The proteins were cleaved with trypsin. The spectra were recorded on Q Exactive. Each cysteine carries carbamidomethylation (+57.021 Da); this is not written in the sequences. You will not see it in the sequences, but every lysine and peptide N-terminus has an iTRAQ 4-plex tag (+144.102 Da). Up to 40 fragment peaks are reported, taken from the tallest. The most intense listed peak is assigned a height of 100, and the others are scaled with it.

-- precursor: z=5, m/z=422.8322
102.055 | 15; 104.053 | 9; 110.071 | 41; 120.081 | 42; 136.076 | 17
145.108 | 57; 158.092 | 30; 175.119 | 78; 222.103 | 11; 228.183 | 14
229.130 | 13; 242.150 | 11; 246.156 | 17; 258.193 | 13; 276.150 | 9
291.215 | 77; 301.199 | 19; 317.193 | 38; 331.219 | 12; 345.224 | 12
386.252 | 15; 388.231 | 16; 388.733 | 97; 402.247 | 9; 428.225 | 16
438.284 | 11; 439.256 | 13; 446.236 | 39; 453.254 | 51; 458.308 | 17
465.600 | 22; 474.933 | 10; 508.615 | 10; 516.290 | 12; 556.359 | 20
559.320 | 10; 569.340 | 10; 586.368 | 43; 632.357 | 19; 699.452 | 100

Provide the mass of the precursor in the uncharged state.
2109.125 Da [(m/z − 1.00728) × 5].

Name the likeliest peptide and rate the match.
MLKDEMNKEIEAAR
Assignment confidence: 99%

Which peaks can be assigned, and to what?
102.055 (E immonium) | 104.053 (M immonium) | 145.108 (tag ion) | 158.092 (y1-NH3+) | 175.119 (y1+) | 229.130 (y2-NH3+) | 246.156 (y2+) | 276.150 (b1+) | 317.193 (y3+) | 331.219 (b3++) | 388.733 (b4++) | 428.225 (y4-H2O+) | 446.236 (y4+) | 453.254 (b5++) | 474.933 (b8+++) | 516.290 (NKE internal) | 559.320 (y5+)

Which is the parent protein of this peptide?
Outer dense fiber protein 2 (Odf2, A3KGV1), residues 573 to 586.

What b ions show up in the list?
b1, b3, b4, b5 and b8.